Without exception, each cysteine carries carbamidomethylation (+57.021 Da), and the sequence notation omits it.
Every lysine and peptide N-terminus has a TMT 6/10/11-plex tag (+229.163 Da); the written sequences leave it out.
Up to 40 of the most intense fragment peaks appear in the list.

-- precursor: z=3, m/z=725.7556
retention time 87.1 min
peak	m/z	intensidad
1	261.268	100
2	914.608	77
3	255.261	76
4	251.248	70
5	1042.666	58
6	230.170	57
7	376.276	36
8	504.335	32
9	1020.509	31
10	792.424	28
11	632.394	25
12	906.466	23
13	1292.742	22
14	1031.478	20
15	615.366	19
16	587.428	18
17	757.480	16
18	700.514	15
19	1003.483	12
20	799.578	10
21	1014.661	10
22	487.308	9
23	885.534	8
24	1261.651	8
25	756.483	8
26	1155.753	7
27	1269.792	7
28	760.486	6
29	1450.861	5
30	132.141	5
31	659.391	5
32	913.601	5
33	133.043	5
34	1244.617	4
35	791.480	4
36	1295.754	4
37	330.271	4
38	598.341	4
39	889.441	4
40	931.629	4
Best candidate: KLVDQINNCQQK 0.99
PTMs: only the fixed ones | Explained intensity: 56% | Bonds covered: 11 of 11 | Protein's organism: Mytilus galloprovincialis | Observed mass: 2174.245 Da | Residues whose order the peaks leave open: none
Peak identities:
ion	m/z
y1+	376.276
y2+	504.335
y3+	632.394
y4+	792.424
y5+	906.466
y6+	1020.509
y8+	1261.651
b1+	587.428
b2+	700.514
b3+	799.578
b4+	914.608
b5+	1042.666
b6+	1155.753
b7+	1269.792
y2-NH3+	487.308
y3-NH3+	615.366
y5-NH3+	889.441
y6-NH3+	1003.483
y8-NH3+	1244.617
imm C(cam)	133.043
whole tag	230.170

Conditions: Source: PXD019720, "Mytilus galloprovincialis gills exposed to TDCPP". The sample was prepared from Mytilus galloprovincialis. Recorded for this sample: run type: fraction series; material: gills; mixed conditions: control, solvent control (acetone) and TDCPP 10 µg/L at 7 and 28 days; extract: high pH reversed-phase peptide fraction; fraction: fraction 7. Cleavage enzyme: trypsin. MS/MS acquired on LTQ Orbitrap Elite.